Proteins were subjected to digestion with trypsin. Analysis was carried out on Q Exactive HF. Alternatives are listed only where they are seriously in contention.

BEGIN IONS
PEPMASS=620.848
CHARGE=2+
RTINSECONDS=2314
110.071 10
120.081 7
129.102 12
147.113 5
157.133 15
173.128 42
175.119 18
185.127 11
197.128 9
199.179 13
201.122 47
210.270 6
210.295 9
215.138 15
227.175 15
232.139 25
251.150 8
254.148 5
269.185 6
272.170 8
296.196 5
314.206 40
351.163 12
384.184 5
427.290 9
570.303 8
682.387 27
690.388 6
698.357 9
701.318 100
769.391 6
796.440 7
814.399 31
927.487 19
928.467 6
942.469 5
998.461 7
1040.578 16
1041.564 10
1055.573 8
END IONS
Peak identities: {"175.119": "y1", "232.139": "y2", "701.318": "y6", "351.163": "y6²⁺", "814.399": "y7", "927.487": "y8", "1040.578": "y9", "201.122": "b2", "314.206": "b3", "427.290": "b4", "296.196": "b3-H2O", "173.128": "a2", "199.179": "int(LL-CO)", "227.175": "int(LL)"}
Likeliest peptide: TVLLLPQEDGR
P(correct): 0.99
Calculated mass: 1239.6823 Da
Bonds covered: 6 of 10
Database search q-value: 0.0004
Residues the ladder does not order: T1-V2, P6-D9